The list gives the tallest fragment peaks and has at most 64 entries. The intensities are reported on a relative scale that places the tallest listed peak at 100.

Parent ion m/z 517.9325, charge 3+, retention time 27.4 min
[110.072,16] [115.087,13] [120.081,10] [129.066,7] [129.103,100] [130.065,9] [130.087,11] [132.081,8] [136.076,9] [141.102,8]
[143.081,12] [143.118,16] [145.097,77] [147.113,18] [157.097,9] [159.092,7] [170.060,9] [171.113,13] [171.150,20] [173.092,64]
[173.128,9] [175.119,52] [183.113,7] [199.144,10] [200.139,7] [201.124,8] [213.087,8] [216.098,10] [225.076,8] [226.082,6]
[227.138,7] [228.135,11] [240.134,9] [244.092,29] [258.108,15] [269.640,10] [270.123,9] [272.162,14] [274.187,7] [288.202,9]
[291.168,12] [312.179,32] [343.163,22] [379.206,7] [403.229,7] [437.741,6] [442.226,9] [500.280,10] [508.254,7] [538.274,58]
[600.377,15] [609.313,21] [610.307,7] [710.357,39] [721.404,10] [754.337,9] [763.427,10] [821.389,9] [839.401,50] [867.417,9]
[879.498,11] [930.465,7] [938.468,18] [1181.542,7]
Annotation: imm(H) at 110.072 | internal AV-CO at 143.118 | a2 at 145.097 | internal AV at 171.113 | internal VV-CO at 171.150 | b2 at 173.092 | y1 at 175.119 | internal VV at 199.144 | internal QV-CO at 200.139 | internal DQ-CO at 216.098 | internal QV at 228.135 | internal DQ at 244.092 | y4^2+ at 269.640 | b3 at 272.162 | y2 at 312.179 | internal VDQ at 343.163 | y4 at 538.274 | y5 at 609.313 | y6 at 710.357 | y7-H2O at 821.389 | y7 at 839.401 | y8 at 938.468 | y10 at 1181.542
Candidate: TAVVDQVETAPEHR (0.99)
Theoretical neutral mass: 1550.7689 Da
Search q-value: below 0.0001
From protein: GNAT family N-acetyltransferase (OGH68_24725, A0ABY6IBI6)
Measured neutral mass: 1550.776 Da
Order not fixed by the main ion series: T1-A2, D5-Q6, P11-E12

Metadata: Organism of origin: Streptomyces peucetius subsp. caesius. Enzyme used for proteolysis: trypsin. Tandem mass spectra were obtained on Q Exactive HF by means of HCD fragmentation.